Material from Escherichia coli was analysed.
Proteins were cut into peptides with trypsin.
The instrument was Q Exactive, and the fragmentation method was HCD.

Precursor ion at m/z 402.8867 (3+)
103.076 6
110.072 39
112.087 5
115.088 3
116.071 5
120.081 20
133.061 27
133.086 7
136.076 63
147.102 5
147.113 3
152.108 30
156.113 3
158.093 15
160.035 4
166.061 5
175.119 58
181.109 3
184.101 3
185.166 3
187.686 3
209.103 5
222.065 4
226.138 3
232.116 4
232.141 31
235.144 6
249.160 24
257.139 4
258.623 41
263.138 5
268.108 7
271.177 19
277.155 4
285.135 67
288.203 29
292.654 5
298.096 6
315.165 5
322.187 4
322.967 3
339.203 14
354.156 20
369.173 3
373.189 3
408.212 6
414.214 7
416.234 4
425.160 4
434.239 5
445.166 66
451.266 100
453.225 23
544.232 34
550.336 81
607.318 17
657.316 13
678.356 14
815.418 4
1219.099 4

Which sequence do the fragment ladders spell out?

The precursor sits at m/z 402.8867 with charge 3+, so the neutral mass is 1205.638 Da.

y series, read from the C-terminus, beginning at water plus a proton (19.018):
y1 175.119: +156.101 = R
y2 288.203: +113.084 = L/I
y3 451.266: +163.063 = Y
y4 550.336: +99.070 = V
End of the y ladder to MH+: 656.31 = a stretch of undetermined residues

b ladder, read from the N-terminal end, beginning with a proton (1.007):
b2 285.135: +284.128 = a mass that would fit F + H
b3 445.166: +160.031 = C(+57.02)
b4 544.232: +99.066 = V
b5 657.316: +113.084 = L/I

These singly charged ions give only part of the sequence: <gap 284.128>C[+57.0215]VLVYLR. L stands for leucine or isoleucine, which have the same mass.

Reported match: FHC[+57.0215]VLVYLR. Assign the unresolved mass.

284.128 = FH (calculated 284.127)
Total: 1205.638 Da calculated, 1205.638 Da from the precursor.

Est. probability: 99%
Peaks accounted for: 110.072 -> immonium H, 112.087 -> immonium R-NH3, 120.081 -> immonium F, 136.076 -> immonium Y, 158.093 -> y1-NH3, 175.119 -> y1, 226.138 -> y3^2, 235.144 -> int VY-CO, 249.160 -> int YL-CO, 257.139 -> a2, 263.138 -> int VY, 271.177 -> y2-NH3, 277.155 -> int YL, 285.135 -> b2, 288.203 -> y2, 298.096 -> int HC[+57.0215], 373.189 -> int C[+57.0215]VL, 434.239 -> y3-NH3, 445.166 -> b3, 451.266 -> y3, 544.232 -> b4, 550.336 -> y4, 657.316 -> b5